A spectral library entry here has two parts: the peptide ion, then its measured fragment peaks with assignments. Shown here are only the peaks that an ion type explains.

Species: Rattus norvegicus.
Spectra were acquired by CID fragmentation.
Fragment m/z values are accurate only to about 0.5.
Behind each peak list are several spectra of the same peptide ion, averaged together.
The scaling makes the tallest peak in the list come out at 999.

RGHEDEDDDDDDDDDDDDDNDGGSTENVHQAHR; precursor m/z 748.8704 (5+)
(535.40 273) <b9^2>,
(592.80 311) <b10^2>,
(646.80 999) <y12^2>,
(650.40 377) <b11^2>,
(704.40 730) <y13^2>,
(707.70 481) <b12^2>,
(738.30 326) <y20^3>,
(765.40 291) <b13^2>,
(818.90 361) <y15^2>,
(822.80 522) <b14^2>,
(876.50 222) <y16^2>,
(880.30 544) <b15^2>,
(933.90 391) <y17^2>,
(937.70 476) <b16^2>,
(991.40 136) <y18^2>,
(995.40 376) <b17^2>,
(1048.90 159) <y19^2>,
(1052.80 212) <b18^2>,
(1110.20 360) <b19^2>
Confidence: near certain, 99%

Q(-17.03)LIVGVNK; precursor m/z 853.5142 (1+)
(261.10 186) <y2>,
(338.10 127) <b3>,
(417.20 316) <y4>,
(418.20 51) <y4 13C>,
(437.20 250) <b4>,
(438.20 44) <b4 13C>,
(466.20 207) <a5>,
(494.20 999) <b5>,
(495.20 152) <b5 13C>,
(516.30 364) <y5>,
(517.40 64) <y5 13C>,
(593.20 117) <b6>,
(836.40 327) <prec-NH3>
Confidence: near certain, 99%

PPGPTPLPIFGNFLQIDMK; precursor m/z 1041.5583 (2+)
(393.30 208) <y3>,
(450.30 147) <b5>,
(506.40 215) <y4>,
(617.40 156) <y5-NH3>,
(660.40 667) <b7>,
(661.50 191) <b7 13C>,
(712.10 196) <y12^2>,
(747.40 156) <y6>,
(870.50 866) <b9>,
(871.60 360) <b9 13C>,
(894.40 225) <y7>,
(935.40 159) <y17-H2O^2>,
(993.30 422) <y18^2>,
(1008.60 247) <y8>,
(1017.60 498) <b10>,
(1018.60 295) <b10 13C>,
(1188.60 381) <b12>,
(1189.70 273) <b12 13C>,
(1212.60 245) <y10>,
(1318.60 158) <b13-NH3>,
(1335.60 264) <b13>,
(1336.70 203) <b13 13C>,
(1422.70 574) <y12>,
(1423.70 415) <y12 13C>,
(1431.70 157) <b14-NH3>,
(1448.70 432) <b14>,
(1449.80 295) <b14 13C>,
(1576.70 225) <b15>,
(1577.80 228) <b15 13C>,
(1632.90 220) <y14>,
(1633.90 159) <y14 13C>,
(1689.90 269) <b16>,
(1691.00 249) <b16 13C>,
(1805.00 999) <b17>,
(1806.00 854) <b17 13C>
Confidence: near certain, 99%

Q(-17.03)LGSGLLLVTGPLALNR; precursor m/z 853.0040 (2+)
(289.20 42) <y2>,
(402.30 134) <y3>,
(408.10 41) <b5-H2O>,
(473.30 68) <y4>,
(511.30 33) <a6>,
(521.10 33) <b6-H2O>,
(539.00 159) <b6>,
(634.30 42) <b7-H2O>,
(652.30 318) <b7>,
(653.30 59) <b7 13C>,
(683.50 355) <y6>,
(684.40 75) <y6 13C>,
(740.40 999) <y7>,
(741.50 262) <y7 13C>,
(747.50 49) <b8-H2O>,
(841.50 837) <y8>,
(864.40 307) <b9>,
(922.40 49) <y9-H2O>,
(940.60 443) <y9>,
(941.60 110) <y9 13C>,
(965.40 693) <b10>,
(966.50 154) <b10 13C>,
(1005.50 69) <b11-NH3>,
(1053.60 237) <y10>,
(1054.70 70) <y10 13C>,
(1166.60 75) <y11>,
(1232.50 60) <b13>,
(1303.50 179) <b14>,
(1304.60 72) <b14 13C>,
(1416.60 93) <b15>,
(1530.70 36) <b16>
Confidence: near certain, 99%

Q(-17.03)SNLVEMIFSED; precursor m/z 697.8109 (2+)
(350.10 122) <y3>,
(398.10 47) <a4>,
(426.10 168) <b4>,
(497.20 623) <y4 or a5>,
(525.20 490) <b5>,
(610.20 257) <y5>,
(654.20 373) <b6>,
(655.30 65) <b6 13C>,
(688.50 107) <prec-H2O^2>,
(741.20 342) <y6>,
(742.30 39) <y6 13C>,
(785.20 314) <b7>,
(852.30 59) <y7-H2O>,
(870.20 560) <y7>,
(871.30 59) <y7 13C>,
(898.20 999) <b8>,
(899.20 74) <b8 13C>,
(969.30 156) <y8>,
(1045.20 506) <b9>,
(1046.30 45) <b9 13C>,
(1132.30 91) <b10>
Confidence: near certain, 99%

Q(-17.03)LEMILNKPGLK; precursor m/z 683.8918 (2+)
(225.00 48) <b2>,
(354.10 364) <b3>,
(355.10 57) <b3 13C>,
(414.20 392) <y4>,
(415.30 68) <y4 13C>,
(441.80 52) <y8^2>,
(485.10 519) <b4>,
(486.10 102) <b4 13C>,
(507.50 299) <y9^2>,
(542.40 206) <y5>,
(543.30 46) <y5 13C>,
(570.20 89) <a5>,
(598.20 319) <b5>,
(599.20 77) <b5 13C>,
(639.40 102) <y6-NH3>,
(640.30 50) <y6-NH3 13C>,
(656.40 528) <y6>,
(657.40 166) <y6 13C>,
(711.20 72) <b6>,
(751.40 62) <y7-H2O>,
(752.40 155) <y7-NH3>,
(753.50 39) <y7-NH3 13C>,
(769.50 999) <y7>,
(770.50 370) <y7 13C>,
(882.50 267) <y8>,
(883.60 112) <y8 13C>,
(1013.50 34) <y9>
Confidence: near certain, 99%